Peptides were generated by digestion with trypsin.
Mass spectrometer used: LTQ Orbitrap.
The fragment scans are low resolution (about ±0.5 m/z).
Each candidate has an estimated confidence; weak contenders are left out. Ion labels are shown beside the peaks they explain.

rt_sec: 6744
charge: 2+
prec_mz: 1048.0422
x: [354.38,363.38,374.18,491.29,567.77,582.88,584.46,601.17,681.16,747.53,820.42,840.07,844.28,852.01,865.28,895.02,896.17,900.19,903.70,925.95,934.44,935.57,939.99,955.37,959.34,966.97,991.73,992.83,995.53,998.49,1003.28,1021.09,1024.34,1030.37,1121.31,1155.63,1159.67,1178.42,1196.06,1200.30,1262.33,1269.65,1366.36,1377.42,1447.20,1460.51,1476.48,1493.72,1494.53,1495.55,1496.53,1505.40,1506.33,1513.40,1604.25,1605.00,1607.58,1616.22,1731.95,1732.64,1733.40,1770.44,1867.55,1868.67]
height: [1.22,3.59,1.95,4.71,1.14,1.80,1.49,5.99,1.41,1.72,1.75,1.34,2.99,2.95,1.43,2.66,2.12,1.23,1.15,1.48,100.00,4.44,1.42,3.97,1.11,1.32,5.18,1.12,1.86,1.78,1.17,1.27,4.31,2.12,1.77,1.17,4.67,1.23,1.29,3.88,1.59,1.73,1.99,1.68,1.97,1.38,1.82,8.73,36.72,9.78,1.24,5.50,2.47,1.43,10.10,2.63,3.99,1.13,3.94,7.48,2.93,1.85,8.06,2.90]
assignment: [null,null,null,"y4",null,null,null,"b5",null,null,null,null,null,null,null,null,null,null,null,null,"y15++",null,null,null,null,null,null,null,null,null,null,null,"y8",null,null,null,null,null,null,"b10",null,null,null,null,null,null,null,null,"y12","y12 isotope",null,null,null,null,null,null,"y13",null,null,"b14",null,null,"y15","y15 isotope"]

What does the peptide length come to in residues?
The peptide is 17 residues long.

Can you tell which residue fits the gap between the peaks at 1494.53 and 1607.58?
gap=113.05; residue=leucine or isoleucine (L/I); residue mass=113.08

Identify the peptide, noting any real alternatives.
  VQPYLPELMEC(+57.02)MLQPLK(+6.02)	confident

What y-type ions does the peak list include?
y4, y8, y12, y13 and y15.

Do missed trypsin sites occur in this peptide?
No missed cleavages.